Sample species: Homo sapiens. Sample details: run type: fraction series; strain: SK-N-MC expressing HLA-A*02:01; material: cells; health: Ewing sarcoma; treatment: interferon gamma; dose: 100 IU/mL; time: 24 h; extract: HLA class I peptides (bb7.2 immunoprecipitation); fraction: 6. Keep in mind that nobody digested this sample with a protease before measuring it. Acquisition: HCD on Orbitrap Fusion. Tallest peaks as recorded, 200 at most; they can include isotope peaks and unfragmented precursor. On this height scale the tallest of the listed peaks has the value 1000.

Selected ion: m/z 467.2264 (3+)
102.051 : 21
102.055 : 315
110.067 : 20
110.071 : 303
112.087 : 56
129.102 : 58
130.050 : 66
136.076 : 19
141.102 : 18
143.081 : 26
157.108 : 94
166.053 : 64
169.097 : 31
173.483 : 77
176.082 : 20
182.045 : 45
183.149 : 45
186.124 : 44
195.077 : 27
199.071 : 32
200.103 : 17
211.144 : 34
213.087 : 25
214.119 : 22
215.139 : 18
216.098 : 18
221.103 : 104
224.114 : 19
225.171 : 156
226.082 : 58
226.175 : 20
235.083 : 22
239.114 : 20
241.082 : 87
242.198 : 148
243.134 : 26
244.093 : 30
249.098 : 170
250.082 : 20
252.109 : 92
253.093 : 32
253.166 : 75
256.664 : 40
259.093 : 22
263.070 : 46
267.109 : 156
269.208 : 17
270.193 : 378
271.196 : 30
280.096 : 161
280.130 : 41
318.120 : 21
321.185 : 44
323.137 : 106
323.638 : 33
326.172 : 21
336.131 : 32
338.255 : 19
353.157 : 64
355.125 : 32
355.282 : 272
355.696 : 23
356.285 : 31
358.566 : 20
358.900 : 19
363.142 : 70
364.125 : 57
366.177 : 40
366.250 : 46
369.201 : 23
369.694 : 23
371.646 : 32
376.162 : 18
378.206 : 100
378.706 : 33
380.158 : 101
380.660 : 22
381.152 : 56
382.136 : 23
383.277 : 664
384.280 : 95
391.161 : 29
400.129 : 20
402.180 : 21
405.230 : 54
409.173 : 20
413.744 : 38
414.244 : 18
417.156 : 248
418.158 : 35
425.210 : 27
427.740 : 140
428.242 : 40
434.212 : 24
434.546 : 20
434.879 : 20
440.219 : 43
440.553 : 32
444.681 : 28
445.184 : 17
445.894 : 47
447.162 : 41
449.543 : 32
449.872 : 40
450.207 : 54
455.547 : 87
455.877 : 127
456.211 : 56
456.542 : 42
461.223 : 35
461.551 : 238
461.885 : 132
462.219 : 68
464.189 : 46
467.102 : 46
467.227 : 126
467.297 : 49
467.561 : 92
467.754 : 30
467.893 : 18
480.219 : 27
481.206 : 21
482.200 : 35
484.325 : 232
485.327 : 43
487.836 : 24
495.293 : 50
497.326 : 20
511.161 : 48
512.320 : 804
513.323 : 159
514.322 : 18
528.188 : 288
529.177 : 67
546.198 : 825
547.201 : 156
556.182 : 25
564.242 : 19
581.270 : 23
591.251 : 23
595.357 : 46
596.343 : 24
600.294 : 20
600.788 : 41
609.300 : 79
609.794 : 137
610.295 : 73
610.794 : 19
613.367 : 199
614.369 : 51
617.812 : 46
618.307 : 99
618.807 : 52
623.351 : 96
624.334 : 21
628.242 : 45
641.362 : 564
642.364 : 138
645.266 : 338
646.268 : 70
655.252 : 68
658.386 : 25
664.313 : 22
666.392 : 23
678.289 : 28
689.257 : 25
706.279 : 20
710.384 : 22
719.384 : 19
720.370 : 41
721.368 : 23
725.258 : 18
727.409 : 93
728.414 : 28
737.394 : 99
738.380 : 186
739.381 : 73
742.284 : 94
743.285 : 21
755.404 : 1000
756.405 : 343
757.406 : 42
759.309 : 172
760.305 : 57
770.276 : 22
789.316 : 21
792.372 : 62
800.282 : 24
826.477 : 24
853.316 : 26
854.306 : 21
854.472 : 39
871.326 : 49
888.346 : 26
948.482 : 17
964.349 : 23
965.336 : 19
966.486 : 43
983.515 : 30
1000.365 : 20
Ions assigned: Imm-E 102.055, Imm-H 110.071, Imm-R-NH3 112.087, y1 166.053, NV-CO internal 186.124, NV internal 214.119, LE-CO internal 215.139, y2-CH4SO 216.098, HN-CO internal 224.114, EN-H2O internal 226.082, EH-CO internal 239.114, EE-H2O internal 241.082, a2 242.198, LE internal 243.134, EN internal 244.093, EH-H2O internal 249.098, HN internal 252.109, b2-NH3 253.166, b4(2+) 256.664, EE internal 259.093, y2-NH3 263.070, EH internal 267.109, b2 270.193, b2 13C 271.196, y2 280.096, b5(2+) 321.185, y5(2+) 323.137, y5(2+) 13C 323.638, y3-CH4SO 353.157, a3 355.282, a3 13C 356.285, EHN-H2O internal 363.142, VEH internal 366.177, b3-NH3 366.250, b6-H2O(2+) 369.201, b6-NH3(2+) 369.694, y6-NH3(2+) 371.646, b6(2+) 378.206, b6(2+) 13C 378.706, y6(2+) 380.158, y6(2+) 13C 380.660, EHN internal 381.152, b3 383.277, b3 13C 384.280, y3-NH3 400.129, y3 417.156, y3 13C 418.158, b7(2+) 427.740, b7(2+) 13C 428.242, y7(2+) 444.681, y7(2+) 13C 445.184, prec-CH4SO(3+) 445.894, prec-H2O(3+) 461.223, prec-NH3(3+) 461.551, prec-NH3(3+) 13C 461.885, prec-NH3(3+) 13C2 462.219, prec(3+) 467.227, prec(3+) 13C 467.561, prec(3+) 13C2 467.893, NVEH internal 480.219, y4-CH4SO 482.200, a4 484.325, a4 13C 485.327, b4-NH3 495.293, b4 512.320, b4 13C 513.323, b4 13C2 514.322, y4-H2O 528.188, y4-NH3 529.177, y4 546.198, y4 13C 547.201, y5-CH4SO 581.270, b10-NH3(2+) 609.300, a5 613.367, a5 13C 614.369, b10(2+) 617.812, b5-H2O 623.351, b5-NH3 624.334, y5-NH3 628.242, b5 641.362, b5 13C 642.364, y5 645.266, y5 13C 646.268, a6 727.409, a6 13C 728.414, b6-H2O 737.394, b6-NH3 738.380, b6-NH3 13C 739.381, y6-NH3 742.284, y6-NH3 13C 743.285, b6 755.404, b6 13C 756.405, b6 13C2 757.406, y6 759.309, a7 826.477, b7 854.472, y7-NH3 871.326, y7 888.346, b8-NH3 966.486, b8 983.515, y8-NH3 1000.365
Interpretation: RLLEENVEHNM[Oxidation]
ID confidence: very strong, 99%
Modifications: oxidation on M11
Share of listed intensity explained: 77%
Bonds covered: 9 of 10
From protein: Probable helicase senataxin (SETX, Q7Z333)
Species: Homo sapiens
Precursor neutral mass: 1398.657 Da
Probable second peptide in the scan: AAGAYVHM[Oxidation]V, 2+, precursor 467.73. Ions: b2 143.081, b3 200.103, y3 402.180, y5 664.313, y7 792.372